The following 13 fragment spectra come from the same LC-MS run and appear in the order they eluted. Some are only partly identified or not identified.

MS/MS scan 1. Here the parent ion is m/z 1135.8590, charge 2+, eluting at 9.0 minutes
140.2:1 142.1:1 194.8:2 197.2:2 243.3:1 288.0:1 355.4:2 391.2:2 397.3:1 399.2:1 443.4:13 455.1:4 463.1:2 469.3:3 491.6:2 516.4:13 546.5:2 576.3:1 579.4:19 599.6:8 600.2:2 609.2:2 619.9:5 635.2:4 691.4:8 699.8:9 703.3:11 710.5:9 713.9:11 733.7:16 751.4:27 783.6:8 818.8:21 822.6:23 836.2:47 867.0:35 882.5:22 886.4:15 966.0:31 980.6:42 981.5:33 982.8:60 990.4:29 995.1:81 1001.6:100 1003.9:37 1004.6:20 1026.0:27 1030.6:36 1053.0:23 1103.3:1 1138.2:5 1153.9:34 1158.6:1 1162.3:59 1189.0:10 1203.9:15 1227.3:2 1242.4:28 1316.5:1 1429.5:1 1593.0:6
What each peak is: no ion series assigned
Top candidate: no reliable match
Neutral mass: 2269.703 Da

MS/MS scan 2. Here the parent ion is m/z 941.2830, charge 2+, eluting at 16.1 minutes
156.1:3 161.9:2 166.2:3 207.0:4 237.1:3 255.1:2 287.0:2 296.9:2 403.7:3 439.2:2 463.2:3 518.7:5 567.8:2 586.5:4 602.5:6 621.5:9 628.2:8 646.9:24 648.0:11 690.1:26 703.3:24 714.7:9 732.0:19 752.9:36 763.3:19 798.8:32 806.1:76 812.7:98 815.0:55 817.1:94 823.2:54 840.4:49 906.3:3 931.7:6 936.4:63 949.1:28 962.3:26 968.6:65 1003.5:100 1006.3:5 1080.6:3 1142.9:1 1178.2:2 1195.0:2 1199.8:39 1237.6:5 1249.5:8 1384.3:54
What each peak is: no ion series assigned
Top candidate: unidentified
Neutral mass: 1880.551 Da

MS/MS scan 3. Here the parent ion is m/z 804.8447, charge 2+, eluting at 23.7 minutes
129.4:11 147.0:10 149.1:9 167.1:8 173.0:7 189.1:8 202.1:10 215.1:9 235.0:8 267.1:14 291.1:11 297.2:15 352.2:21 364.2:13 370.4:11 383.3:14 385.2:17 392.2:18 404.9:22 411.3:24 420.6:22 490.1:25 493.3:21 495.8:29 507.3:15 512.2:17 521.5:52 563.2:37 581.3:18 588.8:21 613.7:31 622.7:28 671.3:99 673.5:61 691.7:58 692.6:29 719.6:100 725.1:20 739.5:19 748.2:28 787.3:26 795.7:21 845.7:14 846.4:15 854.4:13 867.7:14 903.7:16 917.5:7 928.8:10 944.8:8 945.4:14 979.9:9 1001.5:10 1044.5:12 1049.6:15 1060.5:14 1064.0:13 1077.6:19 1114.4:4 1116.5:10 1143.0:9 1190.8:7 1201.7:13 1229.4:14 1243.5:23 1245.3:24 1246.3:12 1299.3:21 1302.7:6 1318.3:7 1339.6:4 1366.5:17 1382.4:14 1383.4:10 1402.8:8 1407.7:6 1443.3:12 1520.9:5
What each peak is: 147.0 [y1] | 364.2 [b3] | 493.3 [b4] | 691.7 [y11^2] | 795.7 [precursor-H2O^2] | 1001.5 [y8] | 1044.5 [b9] | 1116.5 [y9] | 1245.3 [y10] | 1246.3 [y10 M+1] | 1302.7 [b11] | 1382.4 [y11] | 1383.4 [y11 M+1]
Top candidate: IIHEDGYSEEEC(cam)K [0.90]
Molecular formula: C67H101N17O27S; Bonds covered: 7 of 12; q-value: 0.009; Protein match: Guanine nucleotide-binding protein G(i) subunit alpha-2 (gnai2a, Q6TNT8); Neutral mass: 1607.675 Da

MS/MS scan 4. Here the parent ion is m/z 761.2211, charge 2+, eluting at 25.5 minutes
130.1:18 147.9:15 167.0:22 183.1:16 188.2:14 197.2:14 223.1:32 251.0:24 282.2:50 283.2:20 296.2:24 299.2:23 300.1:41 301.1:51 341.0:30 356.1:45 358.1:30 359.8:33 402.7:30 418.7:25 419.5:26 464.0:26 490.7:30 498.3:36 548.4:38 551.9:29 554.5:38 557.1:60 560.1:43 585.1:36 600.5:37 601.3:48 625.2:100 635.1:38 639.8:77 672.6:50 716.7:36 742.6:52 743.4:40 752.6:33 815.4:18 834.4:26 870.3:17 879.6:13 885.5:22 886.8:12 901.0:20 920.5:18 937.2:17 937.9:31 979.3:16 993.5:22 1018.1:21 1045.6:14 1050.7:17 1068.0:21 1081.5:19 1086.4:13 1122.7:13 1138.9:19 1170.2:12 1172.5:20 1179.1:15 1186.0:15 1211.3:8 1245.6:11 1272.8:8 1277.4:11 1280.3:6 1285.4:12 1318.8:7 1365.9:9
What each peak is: no ion series assigned
Top candidate: unidentified
Neutral mass: 1520.428 Da

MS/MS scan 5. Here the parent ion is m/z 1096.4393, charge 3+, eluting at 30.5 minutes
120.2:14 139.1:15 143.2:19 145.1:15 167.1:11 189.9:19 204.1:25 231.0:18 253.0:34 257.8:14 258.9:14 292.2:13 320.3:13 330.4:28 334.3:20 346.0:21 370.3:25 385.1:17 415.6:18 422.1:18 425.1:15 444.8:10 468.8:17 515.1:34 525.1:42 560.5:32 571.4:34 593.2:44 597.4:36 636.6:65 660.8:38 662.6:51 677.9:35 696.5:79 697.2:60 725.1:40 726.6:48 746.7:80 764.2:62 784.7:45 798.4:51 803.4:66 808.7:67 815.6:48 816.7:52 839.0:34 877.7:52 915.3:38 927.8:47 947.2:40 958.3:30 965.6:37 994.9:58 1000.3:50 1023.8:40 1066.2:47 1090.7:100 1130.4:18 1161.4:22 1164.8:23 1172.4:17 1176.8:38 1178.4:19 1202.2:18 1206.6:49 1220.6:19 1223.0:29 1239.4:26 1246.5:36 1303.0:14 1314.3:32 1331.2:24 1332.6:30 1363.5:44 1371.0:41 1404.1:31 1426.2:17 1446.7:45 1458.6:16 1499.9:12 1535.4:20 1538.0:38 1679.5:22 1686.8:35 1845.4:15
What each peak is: no ion series assigned
Top candidate: none found
Neutral mass: 3286.296 Da

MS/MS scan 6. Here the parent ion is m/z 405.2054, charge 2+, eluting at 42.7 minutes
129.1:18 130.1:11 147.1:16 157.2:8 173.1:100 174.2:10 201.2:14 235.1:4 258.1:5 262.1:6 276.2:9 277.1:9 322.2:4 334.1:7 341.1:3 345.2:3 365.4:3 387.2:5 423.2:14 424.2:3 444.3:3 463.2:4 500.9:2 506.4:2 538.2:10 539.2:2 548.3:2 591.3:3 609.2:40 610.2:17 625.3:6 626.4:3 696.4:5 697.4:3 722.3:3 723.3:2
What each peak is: 129.1 [y1-H2O] | 147.1 [y1] | 173.1 [a2] | 201.2 [b2] | 258.1 [y2-H2O] | 276.2 [y2] | 387.2 [b4] | 423.2 [y3] | 424.2 [y3 M+1] | 538.2 [y4] | 539.2 [y4 M+1] | 591.3 [y5-H2O] | 609.2 [y5] | 610.2 [y5 M+1] | 722.3 [y6]
Top candidate: SLADFEK [0.98]
Molecular formula: C36H56N8O13; Bonds covered: 6 of 6; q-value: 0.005; Neutral mass: 808.396 Da

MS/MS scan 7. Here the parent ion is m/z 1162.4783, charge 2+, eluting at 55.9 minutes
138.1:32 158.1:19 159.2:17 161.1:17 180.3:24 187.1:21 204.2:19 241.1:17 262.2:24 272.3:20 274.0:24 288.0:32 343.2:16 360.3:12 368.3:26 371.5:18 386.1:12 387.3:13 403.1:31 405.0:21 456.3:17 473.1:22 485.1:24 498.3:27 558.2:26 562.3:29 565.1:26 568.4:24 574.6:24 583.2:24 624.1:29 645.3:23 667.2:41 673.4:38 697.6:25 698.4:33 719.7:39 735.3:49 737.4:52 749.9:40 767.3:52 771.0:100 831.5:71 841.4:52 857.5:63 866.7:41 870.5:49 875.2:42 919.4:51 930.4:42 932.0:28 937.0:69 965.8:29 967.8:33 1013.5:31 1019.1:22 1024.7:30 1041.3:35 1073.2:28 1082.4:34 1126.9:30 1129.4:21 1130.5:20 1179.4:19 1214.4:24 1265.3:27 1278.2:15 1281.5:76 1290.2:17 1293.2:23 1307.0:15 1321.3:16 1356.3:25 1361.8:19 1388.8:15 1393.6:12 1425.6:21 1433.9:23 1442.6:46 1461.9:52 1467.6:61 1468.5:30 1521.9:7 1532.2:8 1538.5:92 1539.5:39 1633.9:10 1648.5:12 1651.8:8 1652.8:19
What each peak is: 262.2 [y2] | 288.0 [b3] | 403.1 [b4] | 456.3 [b5-H2O] | 645.3 [a7] | 673.4 [b7] | 857.5 [b9] | 1019.1 [y19^2] | 1281.5 [y11] | 1467.6 [y13] | 1468.5 [y13 M+1] | 1521.9 [y14-NH3] | 1538.5 [y14] | 1539.5 [y14 M+1] | 1651.8 [y15]
Top candidate: ASEDAQALADAC(cam)NADSDDLEDK [0.85]
Molecular formula: C90H142N26O44S; Bonds covered: 7 of 21; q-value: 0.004; Protein match: Annexin (anxa6, A8KBY8); Neutral mass: 2322.942 Da

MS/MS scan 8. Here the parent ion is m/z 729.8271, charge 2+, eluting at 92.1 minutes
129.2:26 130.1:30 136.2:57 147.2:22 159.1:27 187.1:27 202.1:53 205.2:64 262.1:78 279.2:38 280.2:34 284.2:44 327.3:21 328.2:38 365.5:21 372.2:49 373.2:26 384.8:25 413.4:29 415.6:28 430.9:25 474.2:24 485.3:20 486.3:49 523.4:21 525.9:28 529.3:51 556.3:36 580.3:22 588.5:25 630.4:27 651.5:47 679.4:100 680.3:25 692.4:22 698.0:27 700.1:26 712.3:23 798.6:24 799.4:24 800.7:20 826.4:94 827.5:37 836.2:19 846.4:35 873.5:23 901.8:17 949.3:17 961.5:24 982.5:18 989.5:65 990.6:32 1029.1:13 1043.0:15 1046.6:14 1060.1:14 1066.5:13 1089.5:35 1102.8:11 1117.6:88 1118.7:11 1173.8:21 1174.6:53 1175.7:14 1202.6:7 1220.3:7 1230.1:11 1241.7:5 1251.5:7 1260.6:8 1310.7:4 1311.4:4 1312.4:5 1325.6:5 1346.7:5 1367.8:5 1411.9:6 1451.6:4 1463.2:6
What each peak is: no ion series assigned
Top candidate: no peptide assigned
Neutral mass: 1457.640 Da

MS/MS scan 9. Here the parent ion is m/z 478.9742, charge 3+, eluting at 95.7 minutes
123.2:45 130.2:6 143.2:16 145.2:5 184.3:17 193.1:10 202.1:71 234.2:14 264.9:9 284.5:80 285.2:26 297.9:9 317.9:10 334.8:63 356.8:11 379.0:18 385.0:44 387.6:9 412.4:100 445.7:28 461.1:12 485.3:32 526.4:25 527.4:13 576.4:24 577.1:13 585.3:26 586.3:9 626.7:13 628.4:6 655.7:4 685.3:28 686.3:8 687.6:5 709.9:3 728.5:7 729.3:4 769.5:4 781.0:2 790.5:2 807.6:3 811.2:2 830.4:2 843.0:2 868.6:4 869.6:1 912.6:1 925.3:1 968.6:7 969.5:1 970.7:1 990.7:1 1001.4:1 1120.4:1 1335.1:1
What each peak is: no ion series assigned
Top candidate: none found
Neutral mass: 1433.901 Da

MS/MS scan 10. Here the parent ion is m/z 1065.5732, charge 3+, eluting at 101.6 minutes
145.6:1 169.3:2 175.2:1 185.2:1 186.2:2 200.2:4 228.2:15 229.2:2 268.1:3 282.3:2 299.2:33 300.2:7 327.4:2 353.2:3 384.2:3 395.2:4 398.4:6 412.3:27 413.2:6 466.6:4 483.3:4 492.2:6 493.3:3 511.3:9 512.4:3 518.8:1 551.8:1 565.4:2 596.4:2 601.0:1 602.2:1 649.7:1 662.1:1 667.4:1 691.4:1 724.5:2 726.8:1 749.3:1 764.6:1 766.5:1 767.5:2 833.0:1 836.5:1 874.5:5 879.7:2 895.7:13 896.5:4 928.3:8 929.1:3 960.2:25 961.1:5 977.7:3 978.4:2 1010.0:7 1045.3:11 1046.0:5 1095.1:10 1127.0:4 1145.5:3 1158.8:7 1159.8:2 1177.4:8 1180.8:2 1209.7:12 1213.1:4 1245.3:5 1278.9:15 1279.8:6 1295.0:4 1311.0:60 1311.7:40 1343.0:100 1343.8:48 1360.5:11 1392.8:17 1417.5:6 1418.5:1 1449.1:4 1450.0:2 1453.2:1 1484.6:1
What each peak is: 200.2 [a2] | 228.2 [b2] | 299.2 [b3] | 395.2 [b4-NH3] | 412.3 [b4] | 413.2 [b4 M+1] | 492.2 [y4] | 511.3 [b5] | 512.4 [b5 M+1] | 895.7 [y27^3] | 960.2 [y19^2] | 1010.0 [y20^2] | 1045.3 [y21^2] | 1095.1 [y22^2] | 1158.8 [y23^2] | 1295.0 [b27^2] | 1343.0 [y27^2] | 1449.1 [y29^2]
Top candidate: NLALVPVATQVAVPSSVGGM(ox)VRPVTGADM(ox)GIR [0.90]
Molecular formula: C137H236N40O43S2; Bonds covered: 11 of 31; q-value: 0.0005; Protein match: Sdcbp protein (sdcbp2, Q803J6); Neutral mass: 3193.698 Da

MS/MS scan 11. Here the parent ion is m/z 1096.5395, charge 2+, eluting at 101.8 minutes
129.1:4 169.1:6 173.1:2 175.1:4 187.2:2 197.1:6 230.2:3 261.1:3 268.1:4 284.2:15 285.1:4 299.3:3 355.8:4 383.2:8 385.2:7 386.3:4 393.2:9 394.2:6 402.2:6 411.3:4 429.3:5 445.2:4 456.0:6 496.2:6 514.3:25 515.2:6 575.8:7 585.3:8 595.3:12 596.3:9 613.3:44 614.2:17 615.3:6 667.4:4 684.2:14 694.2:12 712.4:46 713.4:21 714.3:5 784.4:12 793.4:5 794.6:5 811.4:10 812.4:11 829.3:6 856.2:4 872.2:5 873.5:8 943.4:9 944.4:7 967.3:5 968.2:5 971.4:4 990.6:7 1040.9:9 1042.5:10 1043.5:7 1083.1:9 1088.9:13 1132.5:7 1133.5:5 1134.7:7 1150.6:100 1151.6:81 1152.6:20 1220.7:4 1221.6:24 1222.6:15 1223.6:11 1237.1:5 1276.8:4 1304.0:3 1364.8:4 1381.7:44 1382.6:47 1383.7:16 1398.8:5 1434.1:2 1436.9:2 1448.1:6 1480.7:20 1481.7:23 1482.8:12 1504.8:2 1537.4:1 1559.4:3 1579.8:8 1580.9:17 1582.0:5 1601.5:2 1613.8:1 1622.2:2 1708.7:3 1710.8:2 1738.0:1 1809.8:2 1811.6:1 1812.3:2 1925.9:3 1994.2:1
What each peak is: no ion series assigned
Top candidate: not identified
Neutral mass: 2191.064 Da

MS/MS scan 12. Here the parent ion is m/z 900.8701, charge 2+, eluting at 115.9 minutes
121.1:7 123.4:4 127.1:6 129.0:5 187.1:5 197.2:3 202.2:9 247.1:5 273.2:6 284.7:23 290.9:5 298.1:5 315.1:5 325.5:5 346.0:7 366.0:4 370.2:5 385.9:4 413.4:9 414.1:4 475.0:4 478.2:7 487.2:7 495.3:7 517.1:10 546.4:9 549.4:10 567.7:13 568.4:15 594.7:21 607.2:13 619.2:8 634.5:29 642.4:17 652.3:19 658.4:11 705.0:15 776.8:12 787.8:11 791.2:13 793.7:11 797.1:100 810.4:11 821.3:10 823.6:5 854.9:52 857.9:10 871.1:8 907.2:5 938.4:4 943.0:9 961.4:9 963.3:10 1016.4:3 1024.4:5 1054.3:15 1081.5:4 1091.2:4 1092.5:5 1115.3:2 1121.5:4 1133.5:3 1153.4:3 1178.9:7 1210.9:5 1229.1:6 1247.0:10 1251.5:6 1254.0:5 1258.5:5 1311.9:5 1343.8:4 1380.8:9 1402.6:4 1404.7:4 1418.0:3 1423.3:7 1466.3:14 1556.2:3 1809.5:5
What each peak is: no ion series assigned
Top candidate: unassigned
Neutral mass: 1799.726 Da

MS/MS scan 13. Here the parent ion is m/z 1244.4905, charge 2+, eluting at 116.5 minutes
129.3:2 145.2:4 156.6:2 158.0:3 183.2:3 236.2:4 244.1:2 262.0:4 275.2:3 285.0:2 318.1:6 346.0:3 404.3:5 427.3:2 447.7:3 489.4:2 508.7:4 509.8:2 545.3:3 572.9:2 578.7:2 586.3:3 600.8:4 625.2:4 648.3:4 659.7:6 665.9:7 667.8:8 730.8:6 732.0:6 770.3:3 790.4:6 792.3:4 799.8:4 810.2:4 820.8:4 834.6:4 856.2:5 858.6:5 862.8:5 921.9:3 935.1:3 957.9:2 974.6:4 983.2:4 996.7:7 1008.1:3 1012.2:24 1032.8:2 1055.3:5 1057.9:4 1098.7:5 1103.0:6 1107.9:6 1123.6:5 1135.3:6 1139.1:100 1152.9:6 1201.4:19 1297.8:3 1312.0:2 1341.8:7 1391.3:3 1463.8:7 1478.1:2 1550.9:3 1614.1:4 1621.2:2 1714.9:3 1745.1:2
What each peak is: no ion series assigned
Top candidate: no peptide assigned
Neutral mass: 2486.966 Da

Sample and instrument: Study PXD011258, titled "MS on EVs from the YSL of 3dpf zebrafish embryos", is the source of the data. The sample comes from Danio rerio. Embryos dissociated with collagenase I; exosomes isolated from supernatant by ultracentrifugation; GFP-trap enrichment; nanoLC C18 100 min gradient on Orbitrap Fusion, HCD with ion trap MS2. The proteins had been digested by trypsin. The instrument in this experiment was LTQ Orbitrap; ions were fragmented by HCD. Expect fragment mass errors of up to 0.5 m/z.